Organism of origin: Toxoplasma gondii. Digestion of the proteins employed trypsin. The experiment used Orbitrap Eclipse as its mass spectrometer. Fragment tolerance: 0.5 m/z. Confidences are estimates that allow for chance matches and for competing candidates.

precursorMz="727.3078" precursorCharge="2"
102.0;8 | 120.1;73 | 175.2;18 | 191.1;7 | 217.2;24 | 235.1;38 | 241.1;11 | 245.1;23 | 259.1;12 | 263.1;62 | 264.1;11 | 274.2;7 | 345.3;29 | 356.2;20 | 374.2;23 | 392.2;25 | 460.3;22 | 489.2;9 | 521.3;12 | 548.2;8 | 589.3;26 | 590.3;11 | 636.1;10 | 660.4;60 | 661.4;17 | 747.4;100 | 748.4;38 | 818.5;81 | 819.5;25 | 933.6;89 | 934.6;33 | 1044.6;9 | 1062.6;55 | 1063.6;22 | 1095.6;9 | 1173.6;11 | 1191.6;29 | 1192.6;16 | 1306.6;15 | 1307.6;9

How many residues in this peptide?
13 residues long.

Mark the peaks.
175.2  y1
235.1  a2
245.1  b2-H2O
263.1  b2
274.2  y2
345.3  y3
374.2  b3-H2O
392.2  b3
460.3  y4
521.3  b4
589.3  y5
590.3  y5 isotope
660.4  y6
661.4  y6 isotope
747.4  y7
748.4  y7 isotope
818.5  y8
819.5  y8 isotope
933.6  y9
934.6  y9 isotope
1044.6  y10-H2O
1062.6  y10
1063.6  y10 isotope
1173.6  y11-H2O
1191.6  y11
1192.6  y11 isotope
1306.6  y12
1307.6  y12 isotope

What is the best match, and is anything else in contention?
FDEEDASAEDAVR
Assignment confidence: confident, 99%

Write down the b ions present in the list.
b2, b3 and b4.

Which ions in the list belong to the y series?
y1, y2, y3, y4, y5, y6, y7, y8, y9, y10, y11 and y12.